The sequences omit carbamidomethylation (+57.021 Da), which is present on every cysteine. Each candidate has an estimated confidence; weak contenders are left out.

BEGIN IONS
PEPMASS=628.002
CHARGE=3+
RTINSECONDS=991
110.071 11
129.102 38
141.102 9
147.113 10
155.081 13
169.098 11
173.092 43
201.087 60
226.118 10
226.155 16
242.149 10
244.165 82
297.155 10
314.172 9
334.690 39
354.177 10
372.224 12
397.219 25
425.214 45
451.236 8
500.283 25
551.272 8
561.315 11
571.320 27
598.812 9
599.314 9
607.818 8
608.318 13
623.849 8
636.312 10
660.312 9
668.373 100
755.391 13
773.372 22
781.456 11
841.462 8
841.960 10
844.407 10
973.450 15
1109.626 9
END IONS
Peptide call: AELQGHHAEKLPAGAGAPK
Probability: 99%
Alternatives: none in contention
Modified residues: none | Formula: C82H132N26O25 | Backbone bonds with an ion: 13 of 18 | Precursor neutral mass: 1880.984 Da | Stretches of unproven order: A1-E2, Q4-H6, G14-A15, G16-A17
Marked peaks:
immonium H: 110.071
y1-H2O: 129.102
internal-PA-CO: 141.102
y1: 147.113
internal-PA: 169.098
a2: 173.092
b2: 201.087
internal-PAG: 226.118
y2-H2O: 226.155
internal-LQ: 242.149
y2: 244.165
internal-PAGA: 297.155
b3: 314.172
y8++: 334.690
internal-PAGAG: 354.177
y4: 372.224
internal-PAGAGA: 425.214
y6: 500.283
b10++: 551.272
y7: 571.320
b11-H2O++: 598.812
b11-H2O++ M+1: 599.314
b11++: 607.818
a6: 608.318
y13++: 623.849
b6: 636.312
y8: 668.373
b7: 773.372
y9: 781.456
y17++: 841.462
y17++ M+1: 841.960
b8: 844.407
b9: 973.450
y12: 1109.626

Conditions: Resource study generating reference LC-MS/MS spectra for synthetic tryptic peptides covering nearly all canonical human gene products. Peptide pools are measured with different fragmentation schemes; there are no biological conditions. Recorded for this sample: run type: standard. Peptide fragmentation: HCD. Sample: chemically synthesised peptides.